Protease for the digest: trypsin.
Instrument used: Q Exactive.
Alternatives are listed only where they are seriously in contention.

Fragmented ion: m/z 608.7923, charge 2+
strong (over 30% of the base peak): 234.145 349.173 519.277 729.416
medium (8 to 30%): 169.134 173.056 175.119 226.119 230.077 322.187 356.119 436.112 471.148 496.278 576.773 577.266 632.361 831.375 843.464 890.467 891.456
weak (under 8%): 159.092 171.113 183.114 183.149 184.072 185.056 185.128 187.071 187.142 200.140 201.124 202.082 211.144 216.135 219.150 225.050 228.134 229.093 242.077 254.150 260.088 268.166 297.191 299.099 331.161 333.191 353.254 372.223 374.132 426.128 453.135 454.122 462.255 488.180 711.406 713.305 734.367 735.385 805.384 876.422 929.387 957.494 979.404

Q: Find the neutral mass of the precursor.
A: (m/z − 1.00728) × 2 = 1215.570 Da.

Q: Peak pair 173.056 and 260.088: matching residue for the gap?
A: Gap 87.032: serine (S), residue mass 87.032.

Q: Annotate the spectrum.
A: y2 +SK (234.145), y3 +D (349.173), y4 +I (462.255), y5 +G (519.277), y6 +L (632.361), y7 +P (729.416), y8 +N (843.464), y9 +N (957.494), b2 +DG (173.056), b3 +S (260.088), b4 +N (374.132), b5 +N (488.180), y2-H2O (216.135), y3-H2O (331.161), y7-H2O (711.406), b3-H2O (242.077), b4-H2O (356.119), b5-NH3 (471.148), internal-LG (171.113), internal-PL-CO (183.149), internal-SN-H2O (184.072), internal-SN (202.082), internal-PL (211.144), internal-NN (229.093), internal-PLG (268.166), internal-PLGID (496.278)

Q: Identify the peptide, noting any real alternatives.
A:
- DGSNNPLGIDSK: 0.99